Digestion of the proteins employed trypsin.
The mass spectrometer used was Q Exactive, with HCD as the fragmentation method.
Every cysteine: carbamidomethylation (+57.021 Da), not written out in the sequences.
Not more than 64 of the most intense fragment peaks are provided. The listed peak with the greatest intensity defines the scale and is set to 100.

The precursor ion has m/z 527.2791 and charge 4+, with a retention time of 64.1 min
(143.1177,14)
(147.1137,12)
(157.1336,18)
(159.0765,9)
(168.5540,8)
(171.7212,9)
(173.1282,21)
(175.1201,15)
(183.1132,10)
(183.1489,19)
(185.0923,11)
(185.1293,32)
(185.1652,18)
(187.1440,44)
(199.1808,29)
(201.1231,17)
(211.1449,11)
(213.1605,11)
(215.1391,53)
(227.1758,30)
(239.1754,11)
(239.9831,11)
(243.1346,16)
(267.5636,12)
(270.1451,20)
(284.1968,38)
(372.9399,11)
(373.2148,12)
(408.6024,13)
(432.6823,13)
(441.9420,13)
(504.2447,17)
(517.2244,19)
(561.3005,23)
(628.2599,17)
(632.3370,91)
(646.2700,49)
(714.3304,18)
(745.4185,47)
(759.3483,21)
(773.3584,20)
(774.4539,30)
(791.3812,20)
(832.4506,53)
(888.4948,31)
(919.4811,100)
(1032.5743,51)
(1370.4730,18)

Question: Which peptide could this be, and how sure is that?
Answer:
* TGDKDELTTLLSSLAEREK (confident, 99%)

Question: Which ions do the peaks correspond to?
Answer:
147.1137	y1
157.1336	int(LA-CO)
159.0765	b2
173.1282	int(LS-CO)
183.1132	int(LS-H2O)
185.1293	int(LA)
187.1440	int(LT-CO)
199.1808	int(LL-CO)
201.1231	int(LS)
215.1391	int(LT)
227.1758	int(LL)
243.1346	int(EL)
373.2148	y6²⁺
517.2244	b5
561.3005	y4
628.2599	b6-H2O
632.3370	y5
646.2700	b6
745.4185	y6
759.3483	b7
832.4506	y7
919.4811	y8
1032.5743	y9

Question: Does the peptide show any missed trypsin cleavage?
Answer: Count: 2. Location: after K4 and R17.

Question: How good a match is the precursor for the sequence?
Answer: Error in ppm: +1.0 (calculated m/z 527.2786).